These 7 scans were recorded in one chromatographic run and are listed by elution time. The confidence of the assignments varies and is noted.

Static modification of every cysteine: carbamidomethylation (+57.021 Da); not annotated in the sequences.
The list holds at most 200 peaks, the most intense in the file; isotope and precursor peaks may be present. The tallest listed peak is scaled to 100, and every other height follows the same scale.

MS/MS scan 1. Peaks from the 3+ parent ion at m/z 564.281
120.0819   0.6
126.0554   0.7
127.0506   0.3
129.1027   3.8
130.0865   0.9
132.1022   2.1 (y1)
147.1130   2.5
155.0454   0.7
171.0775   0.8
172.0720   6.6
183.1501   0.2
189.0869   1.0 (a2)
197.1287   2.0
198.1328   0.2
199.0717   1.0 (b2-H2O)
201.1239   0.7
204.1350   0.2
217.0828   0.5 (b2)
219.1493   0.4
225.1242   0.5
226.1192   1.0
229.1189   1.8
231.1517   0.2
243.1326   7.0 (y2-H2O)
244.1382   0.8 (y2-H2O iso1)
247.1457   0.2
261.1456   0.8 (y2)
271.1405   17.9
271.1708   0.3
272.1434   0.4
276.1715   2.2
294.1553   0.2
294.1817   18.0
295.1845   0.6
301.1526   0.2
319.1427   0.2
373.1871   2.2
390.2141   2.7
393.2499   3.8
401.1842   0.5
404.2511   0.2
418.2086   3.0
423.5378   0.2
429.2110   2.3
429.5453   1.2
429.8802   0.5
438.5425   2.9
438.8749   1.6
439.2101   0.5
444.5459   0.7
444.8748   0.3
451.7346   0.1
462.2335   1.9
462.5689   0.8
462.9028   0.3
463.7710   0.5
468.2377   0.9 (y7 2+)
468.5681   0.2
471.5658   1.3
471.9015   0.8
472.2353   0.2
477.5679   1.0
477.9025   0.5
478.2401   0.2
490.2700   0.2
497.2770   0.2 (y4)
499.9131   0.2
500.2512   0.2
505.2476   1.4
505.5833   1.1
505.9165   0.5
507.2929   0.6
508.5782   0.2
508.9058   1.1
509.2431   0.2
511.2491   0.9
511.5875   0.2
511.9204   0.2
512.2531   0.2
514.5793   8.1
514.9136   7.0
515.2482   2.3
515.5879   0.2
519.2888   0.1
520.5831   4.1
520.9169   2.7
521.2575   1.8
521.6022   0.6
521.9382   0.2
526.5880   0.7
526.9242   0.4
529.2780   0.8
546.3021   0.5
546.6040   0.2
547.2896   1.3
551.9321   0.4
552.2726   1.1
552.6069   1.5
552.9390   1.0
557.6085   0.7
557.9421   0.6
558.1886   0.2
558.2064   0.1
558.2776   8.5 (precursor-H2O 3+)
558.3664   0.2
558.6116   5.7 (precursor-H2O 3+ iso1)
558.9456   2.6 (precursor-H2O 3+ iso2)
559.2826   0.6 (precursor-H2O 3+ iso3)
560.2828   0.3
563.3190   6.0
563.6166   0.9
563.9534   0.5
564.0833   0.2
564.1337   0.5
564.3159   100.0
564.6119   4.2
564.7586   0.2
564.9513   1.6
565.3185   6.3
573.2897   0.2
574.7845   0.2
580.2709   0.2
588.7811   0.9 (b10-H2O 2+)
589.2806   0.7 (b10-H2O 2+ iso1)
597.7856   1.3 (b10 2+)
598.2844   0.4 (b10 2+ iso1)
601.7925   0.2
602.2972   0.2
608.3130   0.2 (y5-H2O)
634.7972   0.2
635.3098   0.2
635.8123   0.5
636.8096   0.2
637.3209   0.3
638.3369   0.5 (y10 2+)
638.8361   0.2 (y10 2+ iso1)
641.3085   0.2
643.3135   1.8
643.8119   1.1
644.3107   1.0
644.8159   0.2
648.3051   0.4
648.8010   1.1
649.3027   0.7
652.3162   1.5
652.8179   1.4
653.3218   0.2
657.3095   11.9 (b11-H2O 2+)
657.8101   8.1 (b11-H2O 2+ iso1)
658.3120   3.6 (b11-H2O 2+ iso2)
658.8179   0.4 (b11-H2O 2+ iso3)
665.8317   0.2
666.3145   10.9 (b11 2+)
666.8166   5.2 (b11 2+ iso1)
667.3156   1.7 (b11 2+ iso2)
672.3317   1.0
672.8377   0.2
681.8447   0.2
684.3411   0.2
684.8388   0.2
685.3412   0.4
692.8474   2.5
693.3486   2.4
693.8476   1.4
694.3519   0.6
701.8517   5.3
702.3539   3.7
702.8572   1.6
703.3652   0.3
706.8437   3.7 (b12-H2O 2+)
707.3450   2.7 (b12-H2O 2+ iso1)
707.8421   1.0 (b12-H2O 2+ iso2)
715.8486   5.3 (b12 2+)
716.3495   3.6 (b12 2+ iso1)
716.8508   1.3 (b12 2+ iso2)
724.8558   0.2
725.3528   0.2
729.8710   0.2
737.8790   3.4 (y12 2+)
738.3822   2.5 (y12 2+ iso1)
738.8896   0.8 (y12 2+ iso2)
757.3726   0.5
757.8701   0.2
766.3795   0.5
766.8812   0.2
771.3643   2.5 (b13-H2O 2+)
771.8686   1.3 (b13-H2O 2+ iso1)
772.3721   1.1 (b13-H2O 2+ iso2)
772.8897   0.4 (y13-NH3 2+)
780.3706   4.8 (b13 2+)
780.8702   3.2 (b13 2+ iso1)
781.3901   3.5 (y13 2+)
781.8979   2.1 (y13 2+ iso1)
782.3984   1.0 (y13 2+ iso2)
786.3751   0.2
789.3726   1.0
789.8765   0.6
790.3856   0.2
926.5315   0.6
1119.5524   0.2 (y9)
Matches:
  ESAQRPSH[Oxidation]REHVEL (low, 60%)
  ESAQRPSHREH[Oxidation]VEL (very low, 5%)
  something else (very low, 35%)
The fragments leave the site open.

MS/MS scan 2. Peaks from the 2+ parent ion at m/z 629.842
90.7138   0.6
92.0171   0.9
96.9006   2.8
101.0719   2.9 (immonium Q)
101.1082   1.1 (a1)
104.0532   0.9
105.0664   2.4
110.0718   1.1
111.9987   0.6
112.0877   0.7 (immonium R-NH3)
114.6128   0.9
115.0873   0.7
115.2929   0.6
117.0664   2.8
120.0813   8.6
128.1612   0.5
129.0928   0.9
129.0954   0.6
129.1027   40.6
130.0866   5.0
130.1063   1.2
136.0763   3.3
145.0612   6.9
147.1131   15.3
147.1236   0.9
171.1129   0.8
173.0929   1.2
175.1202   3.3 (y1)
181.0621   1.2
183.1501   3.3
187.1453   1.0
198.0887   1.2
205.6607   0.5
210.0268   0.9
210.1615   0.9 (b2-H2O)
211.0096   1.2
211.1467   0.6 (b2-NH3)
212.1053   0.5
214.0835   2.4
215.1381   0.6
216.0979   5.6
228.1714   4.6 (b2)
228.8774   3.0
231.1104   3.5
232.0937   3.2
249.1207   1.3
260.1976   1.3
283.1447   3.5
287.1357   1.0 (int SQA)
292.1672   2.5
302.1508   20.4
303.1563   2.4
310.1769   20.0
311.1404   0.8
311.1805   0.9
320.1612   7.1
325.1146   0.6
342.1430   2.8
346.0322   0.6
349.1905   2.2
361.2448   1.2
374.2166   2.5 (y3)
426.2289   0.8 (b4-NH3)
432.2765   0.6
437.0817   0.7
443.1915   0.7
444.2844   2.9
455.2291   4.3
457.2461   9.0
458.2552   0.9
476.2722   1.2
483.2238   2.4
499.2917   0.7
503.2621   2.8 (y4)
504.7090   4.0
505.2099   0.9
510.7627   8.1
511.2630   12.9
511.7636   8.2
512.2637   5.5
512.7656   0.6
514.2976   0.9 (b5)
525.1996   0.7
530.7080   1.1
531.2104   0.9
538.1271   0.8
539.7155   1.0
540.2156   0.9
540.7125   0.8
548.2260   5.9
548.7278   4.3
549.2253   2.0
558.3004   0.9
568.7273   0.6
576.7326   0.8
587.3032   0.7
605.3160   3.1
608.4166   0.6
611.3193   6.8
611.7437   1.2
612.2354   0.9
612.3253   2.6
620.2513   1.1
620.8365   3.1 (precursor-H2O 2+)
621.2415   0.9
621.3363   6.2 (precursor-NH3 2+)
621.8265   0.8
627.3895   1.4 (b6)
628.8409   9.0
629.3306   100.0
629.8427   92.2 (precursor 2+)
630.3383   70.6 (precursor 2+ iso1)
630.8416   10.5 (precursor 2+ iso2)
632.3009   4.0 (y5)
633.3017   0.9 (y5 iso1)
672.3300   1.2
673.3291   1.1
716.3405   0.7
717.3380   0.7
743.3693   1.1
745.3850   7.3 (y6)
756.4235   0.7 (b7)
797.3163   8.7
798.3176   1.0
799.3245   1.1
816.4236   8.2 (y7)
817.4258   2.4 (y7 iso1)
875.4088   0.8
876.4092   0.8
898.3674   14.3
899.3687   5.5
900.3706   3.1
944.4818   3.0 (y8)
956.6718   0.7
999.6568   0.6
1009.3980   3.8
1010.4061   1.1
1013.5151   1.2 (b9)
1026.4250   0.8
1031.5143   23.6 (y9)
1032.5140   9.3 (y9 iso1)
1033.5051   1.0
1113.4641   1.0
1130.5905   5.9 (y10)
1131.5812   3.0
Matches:
  KVSQALEQ[Deamidated]QAR (fairly high, 95%)
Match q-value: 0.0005
From protein: Bone marrow stromal antigen 2 (Bst2, Q8R2Q8)
Location: 110-120
Residues whose order the peaks leave open: none

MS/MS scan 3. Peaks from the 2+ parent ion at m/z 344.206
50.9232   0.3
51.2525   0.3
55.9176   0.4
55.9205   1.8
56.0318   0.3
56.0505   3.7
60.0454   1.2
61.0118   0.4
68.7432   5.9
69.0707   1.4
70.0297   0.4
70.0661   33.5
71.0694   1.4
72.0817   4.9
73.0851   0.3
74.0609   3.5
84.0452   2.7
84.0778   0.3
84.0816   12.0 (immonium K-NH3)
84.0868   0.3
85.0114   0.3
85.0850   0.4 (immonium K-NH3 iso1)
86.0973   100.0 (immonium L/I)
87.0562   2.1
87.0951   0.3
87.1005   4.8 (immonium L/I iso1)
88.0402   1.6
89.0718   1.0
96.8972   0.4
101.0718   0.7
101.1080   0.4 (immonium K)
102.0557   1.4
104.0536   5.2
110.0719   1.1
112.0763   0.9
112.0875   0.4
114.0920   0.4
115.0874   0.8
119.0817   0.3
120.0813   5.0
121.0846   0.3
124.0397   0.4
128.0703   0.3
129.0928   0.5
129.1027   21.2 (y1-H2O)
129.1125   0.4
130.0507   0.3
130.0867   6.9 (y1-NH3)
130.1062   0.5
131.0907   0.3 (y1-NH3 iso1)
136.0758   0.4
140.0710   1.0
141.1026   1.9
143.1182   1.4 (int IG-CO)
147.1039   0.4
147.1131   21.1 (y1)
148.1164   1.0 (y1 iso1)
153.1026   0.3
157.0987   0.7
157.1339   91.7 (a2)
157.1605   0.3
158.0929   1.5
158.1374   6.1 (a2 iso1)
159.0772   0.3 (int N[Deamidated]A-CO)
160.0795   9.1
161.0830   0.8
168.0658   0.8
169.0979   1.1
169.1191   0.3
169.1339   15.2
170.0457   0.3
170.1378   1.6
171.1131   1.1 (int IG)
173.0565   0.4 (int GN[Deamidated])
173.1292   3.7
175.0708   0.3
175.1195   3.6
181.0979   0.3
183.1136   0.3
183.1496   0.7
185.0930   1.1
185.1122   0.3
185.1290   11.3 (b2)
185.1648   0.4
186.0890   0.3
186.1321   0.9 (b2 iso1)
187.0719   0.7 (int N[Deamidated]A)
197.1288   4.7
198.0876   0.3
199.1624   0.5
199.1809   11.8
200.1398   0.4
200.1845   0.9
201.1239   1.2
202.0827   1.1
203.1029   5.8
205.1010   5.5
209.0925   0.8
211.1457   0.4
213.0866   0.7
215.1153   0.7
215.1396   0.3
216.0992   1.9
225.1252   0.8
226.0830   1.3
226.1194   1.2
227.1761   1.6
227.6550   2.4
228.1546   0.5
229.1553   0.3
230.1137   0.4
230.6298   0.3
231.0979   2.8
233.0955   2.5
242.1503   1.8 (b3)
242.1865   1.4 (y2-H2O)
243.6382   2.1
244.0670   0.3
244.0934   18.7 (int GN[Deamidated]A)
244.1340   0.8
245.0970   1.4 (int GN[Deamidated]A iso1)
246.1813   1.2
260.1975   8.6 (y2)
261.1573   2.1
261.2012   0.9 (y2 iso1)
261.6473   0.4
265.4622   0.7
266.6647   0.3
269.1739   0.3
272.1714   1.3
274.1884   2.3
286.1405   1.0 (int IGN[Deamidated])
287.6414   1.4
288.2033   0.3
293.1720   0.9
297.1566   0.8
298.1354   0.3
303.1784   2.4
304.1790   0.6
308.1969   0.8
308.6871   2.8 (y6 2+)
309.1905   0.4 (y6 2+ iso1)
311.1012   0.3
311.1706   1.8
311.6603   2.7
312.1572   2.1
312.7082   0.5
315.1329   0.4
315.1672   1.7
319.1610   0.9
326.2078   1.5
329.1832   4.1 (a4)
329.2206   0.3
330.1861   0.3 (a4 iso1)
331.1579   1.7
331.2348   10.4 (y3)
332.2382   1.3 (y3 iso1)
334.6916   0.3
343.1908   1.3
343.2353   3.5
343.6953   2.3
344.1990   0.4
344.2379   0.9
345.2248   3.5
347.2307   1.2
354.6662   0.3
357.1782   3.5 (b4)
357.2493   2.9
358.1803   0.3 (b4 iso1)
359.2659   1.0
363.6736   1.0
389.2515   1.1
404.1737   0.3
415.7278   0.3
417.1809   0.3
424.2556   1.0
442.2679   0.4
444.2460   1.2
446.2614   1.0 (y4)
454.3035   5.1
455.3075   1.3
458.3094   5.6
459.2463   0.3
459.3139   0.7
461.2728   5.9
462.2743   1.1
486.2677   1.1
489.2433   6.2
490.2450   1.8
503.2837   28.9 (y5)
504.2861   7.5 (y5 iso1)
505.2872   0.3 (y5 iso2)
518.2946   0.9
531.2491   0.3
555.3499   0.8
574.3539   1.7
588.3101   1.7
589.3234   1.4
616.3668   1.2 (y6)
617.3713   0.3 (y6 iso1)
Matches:
  AIGN[Deamidated]ALK (high, 99%)
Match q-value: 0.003
From protein: ATP synthase peripheral stalk subunit d, mitochondrial (Atp5pd, Q9DCX2)
Location: 26-32
Residues whose order the peaks leave open: none

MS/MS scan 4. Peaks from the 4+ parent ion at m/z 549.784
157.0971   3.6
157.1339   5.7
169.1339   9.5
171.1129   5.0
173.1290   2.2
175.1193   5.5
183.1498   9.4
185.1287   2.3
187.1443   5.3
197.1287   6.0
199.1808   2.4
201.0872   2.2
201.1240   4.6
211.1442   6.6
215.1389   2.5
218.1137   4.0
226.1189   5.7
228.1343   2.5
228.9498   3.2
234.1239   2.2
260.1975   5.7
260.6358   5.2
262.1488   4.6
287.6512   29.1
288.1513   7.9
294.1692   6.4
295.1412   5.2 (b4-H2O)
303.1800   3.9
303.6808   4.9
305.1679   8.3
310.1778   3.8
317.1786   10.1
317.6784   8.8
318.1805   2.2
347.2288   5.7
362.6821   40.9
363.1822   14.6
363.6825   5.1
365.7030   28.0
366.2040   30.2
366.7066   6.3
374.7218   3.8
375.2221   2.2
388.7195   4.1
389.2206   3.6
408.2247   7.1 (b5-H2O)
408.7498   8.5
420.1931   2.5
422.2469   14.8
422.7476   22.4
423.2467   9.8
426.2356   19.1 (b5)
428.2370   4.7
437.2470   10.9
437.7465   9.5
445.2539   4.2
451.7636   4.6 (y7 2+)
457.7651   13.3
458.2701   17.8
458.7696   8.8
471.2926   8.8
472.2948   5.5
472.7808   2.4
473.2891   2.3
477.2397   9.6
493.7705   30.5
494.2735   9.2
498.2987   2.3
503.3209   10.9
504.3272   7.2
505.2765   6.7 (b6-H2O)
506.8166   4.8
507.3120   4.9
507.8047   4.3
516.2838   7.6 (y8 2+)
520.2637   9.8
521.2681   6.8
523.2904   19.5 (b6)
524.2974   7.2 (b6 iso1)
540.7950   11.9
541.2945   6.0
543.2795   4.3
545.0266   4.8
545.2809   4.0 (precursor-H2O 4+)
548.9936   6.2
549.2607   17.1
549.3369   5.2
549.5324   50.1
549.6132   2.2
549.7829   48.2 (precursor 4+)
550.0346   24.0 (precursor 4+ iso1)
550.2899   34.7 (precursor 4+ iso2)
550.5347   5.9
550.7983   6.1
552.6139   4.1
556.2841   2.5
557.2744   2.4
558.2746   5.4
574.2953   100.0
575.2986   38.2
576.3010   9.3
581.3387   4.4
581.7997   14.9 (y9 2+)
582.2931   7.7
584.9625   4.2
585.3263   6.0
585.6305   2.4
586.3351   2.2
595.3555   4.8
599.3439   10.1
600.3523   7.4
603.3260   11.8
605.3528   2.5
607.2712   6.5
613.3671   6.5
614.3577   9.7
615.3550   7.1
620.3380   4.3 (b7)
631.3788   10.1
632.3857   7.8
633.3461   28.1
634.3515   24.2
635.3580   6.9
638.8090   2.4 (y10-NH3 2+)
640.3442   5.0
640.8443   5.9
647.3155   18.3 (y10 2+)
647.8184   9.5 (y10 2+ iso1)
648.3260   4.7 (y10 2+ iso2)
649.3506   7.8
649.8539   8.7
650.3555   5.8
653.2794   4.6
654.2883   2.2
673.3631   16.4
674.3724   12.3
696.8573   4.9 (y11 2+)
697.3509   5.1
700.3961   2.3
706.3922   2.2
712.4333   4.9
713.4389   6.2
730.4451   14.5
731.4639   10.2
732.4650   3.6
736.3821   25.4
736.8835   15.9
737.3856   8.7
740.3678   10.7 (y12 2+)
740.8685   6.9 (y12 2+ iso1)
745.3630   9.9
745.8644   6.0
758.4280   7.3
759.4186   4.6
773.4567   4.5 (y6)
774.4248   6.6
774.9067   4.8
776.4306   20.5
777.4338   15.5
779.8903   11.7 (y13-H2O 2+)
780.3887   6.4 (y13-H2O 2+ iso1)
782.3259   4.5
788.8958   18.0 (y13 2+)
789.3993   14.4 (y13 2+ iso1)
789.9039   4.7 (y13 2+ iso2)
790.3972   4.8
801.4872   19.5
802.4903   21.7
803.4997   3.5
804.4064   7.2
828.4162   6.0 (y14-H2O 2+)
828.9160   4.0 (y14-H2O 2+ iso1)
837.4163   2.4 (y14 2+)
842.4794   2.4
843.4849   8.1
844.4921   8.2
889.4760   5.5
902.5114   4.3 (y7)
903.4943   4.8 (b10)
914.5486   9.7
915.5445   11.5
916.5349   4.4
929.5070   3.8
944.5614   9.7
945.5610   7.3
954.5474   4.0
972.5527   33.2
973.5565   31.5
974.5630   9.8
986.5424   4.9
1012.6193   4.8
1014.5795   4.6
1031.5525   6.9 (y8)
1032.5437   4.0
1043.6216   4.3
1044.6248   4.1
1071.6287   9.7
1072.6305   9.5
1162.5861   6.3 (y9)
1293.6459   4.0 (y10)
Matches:
  GAT[Dehydrated]TLPPPSVMMEEVNERKK (low, 45%)
  GATT[Dehydrated]LPPPSVMMEEVNERKK (low, 40%)
  something else (very low, 15%)
The fragments leave the site open.
From protein: Flavin-containing monooxygenase 1 (Fmo1, P50285)
Location: 395-414

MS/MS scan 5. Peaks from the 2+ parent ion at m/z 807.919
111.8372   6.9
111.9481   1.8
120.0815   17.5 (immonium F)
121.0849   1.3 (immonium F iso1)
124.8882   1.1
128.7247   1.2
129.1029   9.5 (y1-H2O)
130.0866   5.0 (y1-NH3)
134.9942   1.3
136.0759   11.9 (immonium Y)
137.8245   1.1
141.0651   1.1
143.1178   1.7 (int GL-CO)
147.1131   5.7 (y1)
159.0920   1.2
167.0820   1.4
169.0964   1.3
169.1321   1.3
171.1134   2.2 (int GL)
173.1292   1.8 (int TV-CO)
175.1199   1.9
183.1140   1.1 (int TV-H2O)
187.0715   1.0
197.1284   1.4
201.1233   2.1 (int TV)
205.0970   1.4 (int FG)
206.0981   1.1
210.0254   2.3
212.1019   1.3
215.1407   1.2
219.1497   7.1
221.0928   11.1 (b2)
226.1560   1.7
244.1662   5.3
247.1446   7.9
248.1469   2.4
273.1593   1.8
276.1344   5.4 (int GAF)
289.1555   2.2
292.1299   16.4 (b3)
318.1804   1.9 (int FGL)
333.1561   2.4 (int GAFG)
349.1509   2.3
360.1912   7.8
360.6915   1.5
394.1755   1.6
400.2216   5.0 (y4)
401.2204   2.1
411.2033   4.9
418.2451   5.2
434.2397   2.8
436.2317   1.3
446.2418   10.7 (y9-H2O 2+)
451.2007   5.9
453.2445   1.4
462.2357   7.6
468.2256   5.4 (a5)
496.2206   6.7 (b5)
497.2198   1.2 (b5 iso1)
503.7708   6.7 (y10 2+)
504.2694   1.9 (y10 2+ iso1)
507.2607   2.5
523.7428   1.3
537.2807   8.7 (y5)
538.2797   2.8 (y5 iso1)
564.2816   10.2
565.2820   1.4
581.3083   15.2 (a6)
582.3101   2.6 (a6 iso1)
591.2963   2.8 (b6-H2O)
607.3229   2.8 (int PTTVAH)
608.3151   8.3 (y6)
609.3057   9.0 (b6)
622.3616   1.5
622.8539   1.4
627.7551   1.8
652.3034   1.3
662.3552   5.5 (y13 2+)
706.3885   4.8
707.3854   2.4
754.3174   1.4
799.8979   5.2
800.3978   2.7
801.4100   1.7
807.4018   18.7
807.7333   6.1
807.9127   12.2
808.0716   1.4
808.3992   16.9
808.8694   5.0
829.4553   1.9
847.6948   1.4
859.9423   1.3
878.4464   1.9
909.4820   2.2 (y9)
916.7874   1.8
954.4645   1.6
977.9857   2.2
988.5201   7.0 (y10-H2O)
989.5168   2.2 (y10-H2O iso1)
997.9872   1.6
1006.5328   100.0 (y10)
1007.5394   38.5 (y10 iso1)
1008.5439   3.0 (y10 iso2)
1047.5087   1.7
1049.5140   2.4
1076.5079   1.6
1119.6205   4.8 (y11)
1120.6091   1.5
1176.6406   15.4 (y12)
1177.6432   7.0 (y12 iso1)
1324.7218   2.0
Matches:
  YGAFGLPTTVAHVD[Dehydrated]GK (medium, 80%)
  something else (very low, 20%)

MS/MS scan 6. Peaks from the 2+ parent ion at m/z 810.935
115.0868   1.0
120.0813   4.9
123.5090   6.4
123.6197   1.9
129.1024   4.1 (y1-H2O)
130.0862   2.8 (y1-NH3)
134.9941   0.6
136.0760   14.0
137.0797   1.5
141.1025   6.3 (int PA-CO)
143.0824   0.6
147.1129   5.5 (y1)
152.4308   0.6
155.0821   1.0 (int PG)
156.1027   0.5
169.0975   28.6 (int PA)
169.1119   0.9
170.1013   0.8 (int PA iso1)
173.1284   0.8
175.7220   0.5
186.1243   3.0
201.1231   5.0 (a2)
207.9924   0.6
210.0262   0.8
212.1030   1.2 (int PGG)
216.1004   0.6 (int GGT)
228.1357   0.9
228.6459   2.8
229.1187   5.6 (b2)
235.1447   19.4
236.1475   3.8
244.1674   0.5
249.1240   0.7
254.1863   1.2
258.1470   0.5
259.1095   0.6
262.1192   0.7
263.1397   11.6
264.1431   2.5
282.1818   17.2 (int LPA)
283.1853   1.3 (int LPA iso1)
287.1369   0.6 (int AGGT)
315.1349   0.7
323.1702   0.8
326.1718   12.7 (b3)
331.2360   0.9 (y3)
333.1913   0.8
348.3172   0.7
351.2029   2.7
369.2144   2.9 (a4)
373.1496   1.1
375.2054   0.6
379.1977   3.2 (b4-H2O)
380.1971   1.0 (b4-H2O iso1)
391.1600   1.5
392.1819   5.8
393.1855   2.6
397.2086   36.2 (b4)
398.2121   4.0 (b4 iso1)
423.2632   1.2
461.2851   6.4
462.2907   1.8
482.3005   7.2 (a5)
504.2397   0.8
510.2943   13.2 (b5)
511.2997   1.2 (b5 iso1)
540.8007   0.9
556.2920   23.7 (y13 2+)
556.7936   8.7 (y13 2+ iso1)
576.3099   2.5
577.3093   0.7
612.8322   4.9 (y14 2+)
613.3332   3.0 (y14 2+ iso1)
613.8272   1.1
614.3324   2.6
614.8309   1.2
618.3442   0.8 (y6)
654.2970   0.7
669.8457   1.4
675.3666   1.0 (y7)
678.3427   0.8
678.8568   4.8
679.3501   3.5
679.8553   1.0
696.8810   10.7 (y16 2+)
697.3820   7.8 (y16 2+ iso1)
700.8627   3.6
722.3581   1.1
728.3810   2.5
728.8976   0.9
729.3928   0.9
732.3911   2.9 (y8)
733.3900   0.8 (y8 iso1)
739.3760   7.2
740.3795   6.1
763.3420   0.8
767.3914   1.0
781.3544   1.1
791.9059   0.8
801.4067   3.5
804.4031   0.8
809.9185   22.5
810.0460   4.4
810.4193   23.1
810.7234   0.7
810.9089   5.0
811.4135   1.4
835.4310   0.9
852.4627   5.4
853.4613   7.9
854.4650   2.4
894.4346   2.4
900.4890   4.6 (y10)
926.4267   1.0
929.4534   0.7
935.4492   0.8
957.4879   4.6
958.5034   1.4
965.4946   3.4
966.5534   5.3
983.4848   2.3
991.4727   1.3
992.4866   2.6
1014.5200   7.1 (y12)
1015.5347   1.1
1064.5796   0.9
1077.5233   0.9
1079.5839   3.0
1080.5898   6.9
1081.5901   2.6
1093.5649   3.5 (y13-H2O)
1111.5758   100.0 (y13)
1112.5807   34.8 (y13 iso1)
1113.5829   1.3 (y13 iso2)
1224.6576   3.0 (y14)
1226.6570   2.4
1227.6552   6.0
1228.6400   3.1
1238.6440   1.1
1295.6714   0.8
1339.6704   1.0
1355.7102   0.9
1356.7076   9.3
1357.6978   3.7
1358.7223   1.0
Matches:
  DLPALPGGPAGGTGELAK (high, 99%)
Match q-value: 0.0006
From protein: Endonuclease G, mitochondrial (Endog, O08600)
Location: 46-63
Residues whose order the peaks leave open: D1-L2, P9-A10, T13-E15, L16-A17

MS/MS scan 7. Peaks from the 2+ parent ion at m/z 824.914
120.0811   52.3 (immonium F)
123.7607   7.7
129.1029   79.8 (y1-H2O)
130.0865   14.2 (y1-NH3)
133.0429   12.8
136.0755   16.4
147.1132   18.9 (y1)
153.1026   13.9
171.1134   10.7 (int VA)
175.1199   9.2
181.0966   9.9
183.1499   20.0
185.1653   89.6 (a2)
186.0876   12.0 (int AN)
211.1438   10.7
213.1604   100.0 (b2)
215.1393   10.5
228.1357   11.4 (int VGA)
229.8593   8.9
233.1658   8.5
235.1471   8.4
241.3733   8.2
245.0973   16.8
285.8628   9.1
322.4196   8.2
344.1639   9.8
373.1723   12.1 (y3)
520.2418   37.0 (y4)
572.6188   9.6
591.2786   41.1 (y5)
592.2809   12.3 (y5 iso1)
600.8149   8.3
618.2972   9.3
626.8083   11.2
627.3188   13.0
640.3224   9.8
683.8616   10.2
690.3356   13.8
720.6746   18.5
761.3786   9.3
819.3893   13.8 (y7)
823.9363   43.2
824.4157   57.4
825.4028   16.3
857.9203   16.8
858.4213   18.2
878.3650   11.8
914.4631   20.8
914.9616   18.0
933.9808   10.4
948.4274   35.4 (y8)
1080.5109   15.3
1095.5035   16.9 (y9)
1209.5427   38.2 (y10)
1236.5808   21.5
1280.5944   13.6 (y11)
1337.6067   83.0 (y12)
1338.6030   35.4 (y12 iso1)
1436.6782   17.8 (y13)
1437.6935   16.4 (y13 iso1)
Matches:
  VLVGANFEEVAFD[Dehydrated]EK (medium, 70%)
  VLVGANFEEVAFDE[Dehydrated]K (very low, 20%)
The fragments leave the site open.
From protein: Protein disulfide-isomerase (P4hb, P09103)
Location: 373-387

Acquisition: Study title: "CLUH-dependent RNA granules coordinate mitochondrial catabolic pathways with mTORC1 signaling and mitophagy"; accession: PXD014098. Organism of origin: Mus musculus. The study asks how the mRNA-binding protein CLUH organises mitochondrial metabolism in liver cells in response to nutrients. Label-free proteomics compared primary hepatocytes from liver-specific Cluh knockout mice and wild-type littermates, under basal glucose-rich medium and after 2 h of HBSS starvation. Digestion enzyme: trypsin. Measured on Q Exactive (HCD).